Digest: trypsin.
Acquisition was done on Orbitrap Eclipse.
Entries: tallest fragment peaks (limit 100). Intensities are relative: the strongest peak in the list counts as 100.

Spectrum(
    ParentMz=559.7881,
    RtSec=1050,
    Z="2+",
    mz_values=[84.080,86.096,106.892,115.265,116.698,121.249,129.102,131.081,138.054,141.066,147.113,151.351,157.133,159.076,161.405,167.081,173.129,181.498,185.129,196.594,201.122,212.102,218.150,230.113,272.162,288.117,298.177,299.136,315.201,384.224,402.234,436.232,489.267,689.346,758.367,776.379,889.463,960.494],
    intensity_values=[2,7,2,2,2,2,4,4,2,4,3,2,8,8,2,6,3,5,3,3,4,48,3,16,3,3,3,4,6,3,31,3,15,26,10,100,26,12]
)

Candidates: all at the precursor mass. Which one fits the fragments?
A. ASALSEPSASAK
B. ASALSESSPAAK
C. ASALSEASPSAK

C
A count of matched b and y ions gives 8 for A, 8 for B and 10 for C.

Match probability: 0.99
Fragment assignments:
84.080 K-NH3 immonium
86.096 L/I immonium
129.102 y(1)-H2O
131.081 a(2)
141.066 b(2)-H2O
147.113 y(1)
157.133 internal AL-CO
159.076 b(2)
185.129 internal AL
201.122 y(2)-NH3
212.102 b(3)-H2O
218.150 y(2)
230.113 b(3)
272.162 internal SAL
288.117 internal SEA
384.224 y(4)-H2O
402.234 y(4)
436.232 y(9)-H2O²⁺
489.267 y(5)
689.346 y(7)
758.367 y(8)-H2O
776.379 y(8)
889.463 y(9)
960.494 y(10)